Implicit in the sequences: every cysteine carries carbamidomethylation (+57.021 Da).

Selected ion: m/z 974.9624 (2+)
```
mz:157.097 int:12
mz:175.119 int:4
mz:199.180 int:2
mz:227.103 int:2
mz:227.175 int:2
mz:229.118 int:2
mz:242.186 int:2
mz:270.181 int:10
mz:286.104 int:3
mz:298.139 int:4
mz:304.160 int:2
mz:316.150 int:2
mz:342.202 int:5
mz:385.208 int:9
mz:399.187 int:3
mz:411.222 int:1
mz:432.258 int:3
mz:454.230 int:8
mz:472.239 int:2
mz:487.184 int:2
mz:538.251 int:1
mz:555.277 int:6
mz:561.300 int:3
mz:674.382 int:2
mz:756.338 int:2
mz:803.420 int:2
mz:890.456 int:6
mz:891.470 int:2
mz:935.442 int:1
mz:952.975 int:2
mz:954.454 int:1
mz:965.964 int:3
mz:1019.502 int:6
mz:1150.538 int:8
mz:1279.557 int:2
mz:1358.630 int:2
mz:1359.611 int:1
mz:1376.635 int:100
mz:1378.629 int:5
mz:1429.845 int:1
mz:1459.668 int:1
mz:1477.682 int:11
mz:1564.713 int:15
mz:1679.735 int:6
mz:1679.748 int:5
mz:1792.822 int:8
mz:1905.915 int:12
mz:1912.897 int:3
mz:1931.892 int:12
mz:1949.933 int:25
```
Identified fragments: y(1) (175.12); y(2) (304.16); y(3) (432.26); y(4) (561.30); y(5) (674.38); y(6) (803.42); y(7) (890.46); y(8) (1019.50); y(9) (1150.54); y(11) (1376.64); y(12) (1477.68); y(13) (1564.71); y(14) (1679.75); y(15) (1792.82); b(1) (157.10); b(2) (270.18); b(3) (385.21); b(4) (472.24); y(11)-H2O (1358.63); y(11)-NH3 (1359.61); y(12)-H2O (1459.67); b(4)-H2O (454.23); b(5)-H2O (555.28); a(2) (242.19); parent-H2O²⁺ (965.96); int PE (227.10); int ID (229.12); int IDS-H2O (298.14); int IDS (316.15); int PEME (487.18)
Suggested sequence: [Carbamyl]-LIDSTPEMESEIEKER
Est. probability: 0.85
Modifications: carbamylation on the N-terminus; Molecular formula: C80H133N21O33S; Calculated mass: 1947.9095 Da; Mass error: +0.4 ppm; Share of listed intensity explained: 72%; Bond coverage: 14 of 15; Protein match: ATP synthase-coupling factor 6, mitochondrial (NEMVEDRAFT_v1g248032, A7SY16); Residues: 63-78; Protein's organism: Nematostella vectensis; Observed mass: 1947.910 Da; Residues whose order the peaks leave open: P6-E7

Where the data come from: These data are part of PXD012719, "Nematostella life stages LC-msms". This one is from Nematostella vectensis. enzyme=trypsin. Data were collected on Q Exactive. Note that fragments of known charge are reported as if singly charged.